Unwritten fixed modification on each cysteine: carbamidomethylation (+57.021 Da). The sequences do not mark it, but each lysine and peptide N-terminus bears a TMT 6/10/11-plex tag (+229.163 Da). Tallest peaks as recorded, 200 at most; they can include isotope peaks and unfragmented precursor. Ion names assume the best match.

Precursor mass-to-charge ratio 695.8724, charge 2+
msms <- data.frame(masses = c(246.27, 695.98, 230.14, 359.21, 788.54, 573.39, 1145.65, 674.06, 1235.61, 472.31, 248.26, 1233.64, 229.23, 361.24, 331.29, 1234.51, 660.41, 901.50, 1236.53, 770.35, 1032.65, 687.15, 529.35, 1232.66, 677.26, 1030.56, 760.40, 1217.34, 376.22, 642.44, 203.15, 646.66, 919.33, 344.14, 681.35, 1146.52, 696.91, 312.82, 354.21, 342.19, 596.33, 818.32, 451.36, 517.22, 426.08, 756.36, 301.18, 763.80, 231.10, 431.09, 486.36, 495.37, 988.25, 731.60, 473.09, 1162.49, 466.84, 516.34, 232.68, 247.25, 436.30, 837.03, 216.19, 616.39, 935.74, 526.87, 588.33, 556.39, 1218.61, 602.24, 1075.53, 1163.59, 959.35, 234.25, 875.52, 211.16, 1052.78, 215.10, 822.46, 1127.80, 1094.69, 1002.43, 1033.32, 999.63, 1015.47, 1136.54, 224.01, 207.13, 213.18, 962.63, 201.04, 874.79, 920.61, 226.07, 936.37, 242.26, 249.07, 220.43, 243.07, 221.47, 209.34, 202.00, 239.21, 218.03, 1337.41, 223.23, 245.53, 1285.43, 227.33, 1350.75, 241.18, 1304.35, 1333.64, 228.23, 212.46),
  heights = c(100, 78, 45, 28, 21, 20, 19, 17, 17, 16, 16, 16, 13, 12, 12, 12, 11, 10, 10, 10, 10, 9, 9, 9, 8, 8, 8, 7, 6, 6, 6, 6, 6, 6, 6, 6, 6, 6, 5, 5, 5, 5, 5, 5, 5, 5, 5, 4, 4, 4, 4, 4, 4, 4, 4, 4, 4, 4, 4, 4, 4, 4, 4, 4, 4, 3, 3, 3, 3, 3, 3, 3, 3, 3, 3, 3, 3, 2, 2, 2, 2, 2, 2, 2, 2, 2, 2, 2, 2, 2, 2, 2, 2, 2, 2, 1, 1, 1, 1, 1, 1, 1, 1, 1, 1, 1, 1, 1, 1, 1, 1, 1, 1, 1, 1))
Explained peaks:
  246.27 y2+ +AR
  361.24 y3+ +D
  1032.65 y9+
  359.21 b1+ +E
  472.31 b2+ +L
  573.39 b3+ +T
  660.41 b4+ +S
  788.54 b5+ +Q
  1030.56 b7+ +LE
  1145.65 b8+ +D
  229.23 y2-NH3+
  642.44 b4-H2O+
  770.35 b5-H2O+
  331.29 a1+
  901.50 b6+ or y8-H2O+
  687.15 parent-H2O++
  1146.52 b8+ M+1
Rank 1: ELTSQLEDAR 99%
Modified residues: only the fixed ones; Calculated monoisotopic mass: 1389.7303 Da; Matched intensity: 38%; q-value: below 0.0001; Protein match: Golgb1 protein (Golgb1, B2RWW2); Protein's organism: Mus musculus; Order not shown by the fragments: L6-E7, A9-R10

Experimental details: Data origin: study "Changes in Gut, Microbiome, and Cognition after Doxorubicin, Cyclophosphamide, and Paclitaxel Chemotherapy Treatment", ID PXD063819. The sample comes from Mus musculus. Digested with trypsin. Data acquired on Orbitrap Eclipse. Fragment masses are of low resolution, good to about 0.5 m/z.